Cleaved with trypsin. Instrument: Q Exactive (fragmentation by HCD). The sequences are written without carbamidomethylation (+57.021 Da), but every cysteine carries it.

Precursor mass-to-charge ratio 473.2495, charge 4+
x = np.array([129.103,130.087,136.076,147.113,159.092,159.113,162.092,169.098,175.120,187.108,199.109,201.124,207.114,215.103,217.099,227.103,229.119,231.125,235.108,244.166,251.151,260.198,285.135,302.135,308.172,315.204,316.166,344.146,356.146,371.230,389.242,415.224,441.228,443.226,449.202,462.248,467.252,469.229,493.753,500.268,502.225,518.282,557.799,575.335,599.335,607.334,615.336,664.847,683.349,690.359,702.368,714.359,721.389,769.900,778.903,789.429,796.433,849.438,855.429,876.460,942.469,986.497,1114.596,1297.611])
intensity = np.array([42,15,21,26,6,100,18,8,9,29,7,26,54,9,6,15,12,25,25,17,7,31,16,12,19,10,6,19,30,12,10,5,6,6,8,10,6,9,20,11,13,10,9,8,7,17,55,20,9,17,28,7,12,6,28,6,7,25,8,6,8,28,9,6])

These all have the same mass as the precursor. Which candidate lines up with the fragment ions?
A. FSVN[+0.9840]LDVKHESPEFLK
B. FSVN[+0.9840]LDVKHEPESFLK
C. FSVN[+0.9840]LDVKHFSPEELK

(C)
The number of matched b and y ions is 13 for A, 13 for B and 18 for C.

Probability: 0.99
Fragment assignments: 147.113 -> y1 +K; 260.198 -> y2 +L; 389.242 -> y3 +E; 518.282 -> y4 +E; 615.336 -> y5 +P; 308.172 -> y5^2; 702.368 -> y6 +S; 849.438 -> y7 +F; 986.497 -> y8 +H; 493.753 -> y8^2; 1114.596 -> y9 +K; 557.799 -> y9^2; 607.334 -> y10^2 +V; 664.847 -> y11^2 +D; 721.389 -> y12^2 +L; 778.903 -> y13^2 +N[+0.9840]; 235.108 -> b2 +FS; 449.202 -> b4 +VN[+0.9840]; 129.103 -> y1-H2O; 130.087 -> y1-NH3; 371.230 -> y3-H2O; 500.268 -> y4-H2O; 769.900 -> y13-H2O^2; 217.099 -> b2-H2O; 316.166 -> b3-H2O; 207.114 -> a2; 159.113 -> int. SV-CO; 169.098 -> int. SV-H2O; 187.108 -> int. SV; 199.109 -> int. PE-CO; 201.124 -> int. N[+0.9840]L-CO; 215.103 -> int. VN[+0.9840]; 227.103 -> int. PE; 229.119 -> int. N[+0.9840]L; 285.135 -> int. HF; 302.135 -> int. SVN[+0.9840]; 344.146 -> int. N[+0.9840]LD; 356.146 -> int. PEE; 469.229 -> int. PEEL